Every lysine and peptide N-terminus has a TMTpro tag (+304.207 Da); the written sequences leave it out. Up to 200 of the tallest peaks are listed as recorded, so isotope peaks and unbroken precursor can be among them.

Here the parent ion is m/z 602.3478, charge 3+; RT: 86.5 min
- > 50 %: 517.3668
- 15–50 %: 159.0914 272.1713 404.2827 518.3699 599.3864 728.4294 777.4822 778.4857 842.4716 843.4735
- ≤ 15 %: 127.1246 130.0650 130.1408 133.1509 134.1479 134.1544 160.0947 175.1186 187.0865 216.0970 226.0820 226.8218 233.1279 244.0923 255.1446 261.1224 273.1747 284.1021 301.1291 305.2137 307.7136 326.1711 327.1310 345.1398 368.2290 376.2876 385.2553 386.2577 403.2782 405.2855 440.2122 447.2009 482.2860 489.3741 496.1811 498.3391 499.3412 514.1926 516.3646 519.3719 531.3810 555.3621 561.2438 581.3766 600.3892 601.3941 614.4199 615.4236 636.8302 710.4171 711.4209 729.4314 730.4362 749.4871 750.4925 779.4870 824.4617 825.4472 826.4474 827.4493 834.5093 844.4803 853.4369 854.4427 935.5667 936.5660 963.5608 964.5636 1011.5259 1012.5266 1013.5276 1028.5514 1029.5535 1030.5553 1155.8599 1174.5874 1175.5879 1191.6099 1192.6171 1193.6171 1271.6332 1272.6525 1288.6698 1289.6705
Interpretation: VIPYWNETILPR (firm)
Mods: only the fixed ones; Molecular formula: C80[13C]7H134N18[15N]2O21; Calculated mass: 1804.0208 Da; Bond coverage: 11 of 11; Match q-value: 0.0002; Measured neutral mass: 1804.022 Da
Peak labels:
- reporter, 127.1246
- reporter, 130.1408
- reporter, 133.1509
- reporter, 134.1479
- reporter, 134.1544
- W immonium, 159.0914
- W immonium isotope, 160.0947
- y1+, 175.1186
- int. NE-CO, 216.0970
- int. NE-H2O, 226.0820
- int. PY-CO, 233.1279
- int. NE, 244.0923
- y2-NH3+, 255.1446
- int. PY, 261.1224
- y2+, 272.1713
- y2+ isotope, 273.1747
- int. WN, 301.1291
- whole tag, 305.2137
- int. NET-H2O, 327.1310
- int. NET, 345.1398
- y3-NH3+, 368.2290
- a1+, 376.2876
- y3+, 385.2553
- y3+ isotope, 386.2577
- b1+, 404.2827
- b1+ isotope, 405.2855
- int. PYW, 447.2009
- a2+, 489.3741
- y4+, 498.3391
- y4+ isotope, 499.3412
- b2+, 517.3668
- b2+ isotope, 518.3699
- b2+ 2nd isotope, 519.3719
- int. PYWN, 561.2438
- y5-H2O+, 581.3766
- y5+, 599.3864
- y5+ isotope, 600.3892
- y5+ 2nd isotope, 601.3941
- b3+, 614.4199
- b3+ isotope, 615.4236
- y6-H2O+, 710.4171
- y6-H2O+ isotope, 711.4209
- y6+, 728.4294
- y6+ isotope, 729.4314
- y6+ 2nd isotope, 730.4362
- a4+, 749.4871
- a4+ isotope, 750.4925
- b4+, 777.4822
- b4+ isotope, 778.4857
- b4+ 2nd isotope, 779.4870
- y7-H2O+, 824.4617
- y7-NH3+, 825.4472
- y7-NH3+ isotope, 826.4474
- y7-NH3+ 2nd isotope, 827.4493
- y7+, 842.4716
- y7+ isotope, 843.4735
- y7+ 2nd isotope, 844.4803
- a5+, 935.5667
- a5+ isotope, 936.5660
- b5+, 963.5608
- b5+ isotope, 964.5636
- y8-NH3+, 1011.5259
- y8-NH3+ isotope, 1012.5266
- y8-NH3+ 2nd isotope, 1013.5276
- y8+, 1028.5514
- y8+ isotope, 1029.5535
- y8+ 2nd isotope, 1030.5553
- y9-NH3+, 1174.5874
- y9-NH3+ isotope, 1175.5879
- y9+, 1191.6099
- y9+ isotope, 1192.6171
- y9+ 2nd isotope, 1193.6171
- y10-NH3+, 1271.6332
- y10+, 1288.6698
- y10+ isotope, 1289.6705

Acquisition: The proteins were cleaved with trypsin. Acquisition instrument: Orbitrap Fusion Lumos.